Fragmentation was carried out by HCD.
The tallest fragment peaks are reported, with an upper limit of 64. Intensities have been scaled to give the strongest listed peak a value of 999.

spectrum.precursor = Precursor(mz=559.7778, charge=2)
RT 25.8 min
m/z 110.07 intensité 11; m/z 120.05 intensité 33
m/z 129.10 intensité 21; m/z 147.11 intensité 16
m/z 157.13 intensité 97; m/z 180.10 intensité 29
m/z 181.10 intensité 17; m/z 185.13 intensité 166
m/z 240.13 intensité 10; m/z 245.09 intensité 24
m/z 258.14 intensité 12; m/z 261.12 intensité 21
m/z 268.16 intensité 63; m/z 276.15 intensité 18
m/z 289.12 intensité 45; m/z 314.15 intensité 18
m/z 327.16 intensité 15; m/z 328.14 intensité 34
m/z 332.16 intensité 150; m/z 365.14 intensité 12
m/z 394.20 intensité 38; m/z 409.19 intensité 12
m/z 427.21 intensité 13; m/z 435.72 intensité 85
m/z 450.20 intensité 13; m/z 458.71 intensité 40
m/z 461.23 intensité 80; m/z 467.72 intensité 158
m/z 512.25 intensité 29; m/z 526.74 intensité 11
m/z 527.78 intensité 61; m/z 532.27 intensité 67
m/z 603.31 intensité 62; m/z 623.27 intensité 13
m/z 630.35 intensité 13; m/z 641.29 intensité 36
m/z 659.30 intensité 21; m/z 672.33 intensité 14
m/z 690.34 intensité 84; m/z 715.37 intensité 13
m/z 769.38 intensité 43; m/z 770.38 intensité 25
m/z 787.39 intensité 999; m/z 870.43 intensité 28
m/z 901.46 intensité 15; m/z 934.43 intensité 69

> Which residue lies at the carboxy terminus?
The residue is lysine (K).

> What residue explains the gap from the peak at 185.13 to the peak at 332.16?
Gap of 147.03 observed, consistent with residue mass 147.04 for methionine (M) with oxidation.

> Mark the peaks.
147.11 y1, 276.15 y2, 461.23 y4, 532.27 y5, 603.31 y6, 690.34 y7, 787.39 y8, 394.20 y8^2, 934.43 y9, 467.72 y9^2, 185.13 b2, 332.16 b3, 129.10 y1-H2O, 258.14 y2-H2O, 672.33 y7-H2O, 769.38 y8-H2O, 870.43 y9-CH4SO, 435.72 y9-CH4SO^2, 458.71 y9-H2O^2, 268.16 b3-CH4SO, 314.15 b3-H2O, 157.13 a2, 527.78 parent-CH4SO^2, 245.09 internal-M(ox)P, 261.12 internal-LM(ox), 327.16 internal-PSAA, 512.25 internal-PSAAGQ

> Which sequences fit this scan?
#1 ALM(ox)PSAAGQEK (0.99)

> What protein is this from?
ATP-dependent RNA helicase DHX8 (DHX8, Q14562), residues 151 to 161.

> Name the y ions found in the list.
y1, y2, y4, y5, y6, y7, y8 and y9.

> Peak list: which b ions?
b2 and b3.

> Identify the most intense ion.
m/z 787.39 is due to y8, that is, the last 8 residues (PSAAGQEK), charge 1+.